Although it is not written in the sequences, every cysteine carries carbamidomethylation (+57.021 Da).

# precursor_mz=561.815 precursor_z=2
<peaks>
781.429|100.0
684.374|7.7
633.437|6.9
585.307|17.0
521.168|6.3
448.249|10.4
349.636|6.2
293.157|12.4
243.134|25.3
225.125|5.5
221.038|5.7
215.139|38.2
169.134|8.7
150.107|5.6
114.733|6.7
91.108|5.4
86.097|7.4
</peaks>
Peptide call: EIVPVHVSSR
P(correct): 0.99
Modifications: none | Molecular formula: C49H83N15O15 | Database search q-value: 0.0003 | Precursor neutral mass: 1121.615 Da | Residues whose order the peaks leave open: E1-I2, V7-R10
Peak assignments:
- immonium L/I, 86.097
- a2, 215.139
- b2-H2O, 225.125
- b2, 243.134
- y5++, 293.157
- y4, 448.249
- y5, 585.307
- y6, 684.374
- y7, 781.429

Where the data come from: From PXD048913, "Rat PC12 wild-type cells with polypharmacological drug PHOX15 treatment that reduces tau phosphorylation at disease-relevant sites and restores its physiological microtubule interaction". The specimen is from Rattus norvegicus. Digestion enzyme: trypsin. The instrument in this experiment was Q Exactive.